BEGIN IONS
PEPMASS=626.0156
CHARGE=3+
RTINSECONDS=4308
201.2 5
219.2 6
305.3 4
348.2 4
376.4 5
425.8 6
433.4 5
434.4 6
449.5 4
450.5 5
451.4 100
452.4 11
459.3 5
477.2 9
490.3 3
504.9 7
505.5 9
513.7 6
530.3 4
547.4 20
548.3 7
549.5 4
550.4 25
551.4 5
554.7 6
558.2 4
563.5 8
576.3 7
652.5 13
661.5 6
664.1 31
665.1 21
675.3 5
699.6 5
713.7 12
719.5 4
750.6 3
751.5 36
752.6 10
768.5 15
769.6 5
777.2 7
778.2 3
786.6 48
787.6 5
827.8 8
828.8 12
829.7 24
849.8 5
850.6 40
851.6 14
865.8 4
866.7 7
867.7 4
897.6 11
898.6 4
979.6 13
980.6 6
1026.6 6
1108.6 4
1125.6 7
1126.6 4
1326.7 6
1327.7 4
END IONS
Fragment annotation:
425.8 → b(5)²⁺
433.4 → y(1)-H2O
449.5 → y(4)²⁺
451.4 → y(1)
452.4 → y(1)+i
477.2 → a(2)
490.3 → b(6)²⁺
504.9 → y(5)-H2O²⁺
505.5 → b(2)
550.4 → y(2)
551.4 → y(2)+i
563.5 → y(6)²⁺
652.5 → b(3)
664.1 → b(8)²⁺
713.7 → b(9)²⁺
750.6 → y(3)-H2O
751.5 → b(4)
752.6 → b(4)+i
768.5 → y(3)
769.6 → y(3)+i
850.6 → b(5)
851.6 → b(5)+i
897.6 → y(4)
898.6 → y(4)+i
979.6 → b(6)
980.6 → b(6)+i
1026.6 → y(5)
1108.6 → b(7)
1125.6 → y(6)
1126.6 → y(6)+i
1326.7 → b(8)
1327.7 → b(8)+i
Candidate sequences:
#1 (+304.21)-EAFVVEEW(+31.99)VK(+304.21)	0.90
Elemental formula: C73[13C]14H134N18[15N]2O25 | Intensity explained: 62% | Bond coverage: 8 of 9 | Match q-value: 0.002 | Precursor neutral mass: 1875.025 Da | Residues the ladder does not order: E1-A2

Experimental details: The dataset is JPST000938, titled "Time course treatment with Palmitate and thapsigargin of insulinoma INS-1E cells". Sample organism: Rattus rattus. The sample: material: INS-1E insulinoma cells; strain: INS-1E. Proteins were cut into peptides with trypsin. Run on LTQ Orbitrap Velos, fragmented with CID. The fragment scans are low resolution (about ±0.5 m/z).